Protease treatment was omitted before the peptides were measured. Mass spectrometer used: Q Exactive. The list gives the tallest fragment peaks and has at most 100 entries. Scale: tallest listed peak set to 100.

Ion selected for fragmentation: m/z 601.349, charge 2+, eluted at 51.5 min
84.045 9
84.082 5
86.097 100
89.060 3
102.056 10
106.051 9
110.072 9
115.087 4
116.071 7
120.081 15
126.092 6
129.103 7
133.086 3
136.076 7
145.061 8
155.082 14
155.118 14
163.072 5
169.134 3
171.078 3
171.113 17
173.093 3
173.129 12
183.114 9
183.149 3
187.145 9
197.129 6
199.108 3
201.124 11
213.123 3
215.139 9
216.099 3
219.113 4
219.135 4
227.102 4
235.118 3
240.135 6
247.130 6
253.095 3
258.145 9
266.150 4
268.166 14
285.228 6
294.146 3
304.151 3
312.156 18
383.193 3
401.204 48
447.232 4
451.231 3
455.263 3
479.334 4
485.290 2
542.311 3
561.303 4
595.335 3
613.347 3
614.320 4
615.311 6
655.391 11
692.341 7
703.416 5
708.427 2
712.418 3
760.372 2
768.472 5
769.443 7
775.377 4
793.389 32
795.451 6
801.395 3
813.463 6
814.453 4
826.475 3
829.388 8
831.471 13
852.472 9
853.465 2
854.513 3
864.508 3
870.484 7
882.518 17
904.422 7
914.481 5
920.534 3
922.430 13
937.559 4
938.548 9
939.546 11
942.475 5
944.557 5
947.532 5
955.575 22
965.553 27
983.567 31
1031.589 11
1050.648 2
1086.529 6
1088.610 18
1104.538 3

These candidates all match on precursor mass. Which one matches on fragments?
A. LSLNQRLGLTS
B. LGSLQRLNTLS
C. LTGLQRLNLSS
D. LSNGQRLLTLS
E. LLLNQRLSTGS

B
b and y ion matches: 5 for A, 13 for B, 3 for C, 7 for D and 3 for E.

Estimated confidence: 99%
What each peak is:
  86.097 imm(L/I)
  983.567 b9
  965.553 b9-H2O
  955.575 a9
  1088.610 y10
  882.518 b8
  171.113 b2
  831.471 y7
  201.124 y2-H2O
  655.391 b6
  1031.589 y9
  106.051 y1
  258.145 b3
  84.045 imm(Q-NH3)
  813.463 y7-H2O
  240.135 b3-H2O
  768.472 b7
  703.416 y6
  944.557 y8
  219.135 y2
  864.508 b8-H2O